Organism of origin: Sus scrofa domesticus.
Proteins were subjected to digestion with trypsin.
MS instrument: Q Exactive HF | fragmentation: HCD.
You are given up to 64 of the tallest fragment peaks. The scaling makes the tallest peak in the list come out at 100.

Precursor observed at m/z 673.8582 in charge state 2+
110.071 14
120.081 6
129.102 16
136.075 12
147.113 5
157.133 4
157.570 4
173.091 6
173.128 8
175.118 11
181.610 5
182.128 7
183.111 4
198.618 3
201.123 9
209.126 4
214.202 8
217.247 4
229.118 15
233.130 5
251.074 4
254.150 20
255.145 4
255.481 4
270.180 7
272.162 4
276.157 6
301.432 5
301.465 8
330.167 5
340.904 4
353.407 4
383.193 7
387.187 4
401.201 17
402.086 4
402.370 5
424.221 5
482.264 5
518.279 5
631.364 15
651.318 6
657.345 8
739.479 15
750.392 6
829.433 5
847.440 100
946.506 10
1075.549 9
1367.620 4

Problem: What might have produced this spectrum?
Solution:
* ATVEVPVGSFQGR, probability 99%

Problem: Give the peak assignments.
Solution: 120.081: imm. F; 173.091: b(2); 173.128: internal-TV-CO; 175.118: y(1); 183.111: internal-TV-H2O; 201.123: internal-TV; 229.118: internal-VE; 254.150: b(3)-H2O; 272.162: b(3); 330.167: internal-TVE; 383.193: b(4)-H2O; 401.201: b(4); 424.221: y(8)++; 482.264: b(5)-H2O; 651.318: y(6); 750.392: y(7); 829.433: y(8)-H2O; 847.440: y(8); 946.506: y(9); 1075.549: y(10)

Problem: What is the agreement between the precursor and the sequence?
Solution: Error in ppm: +2.1 (calculated m/z 673.8568).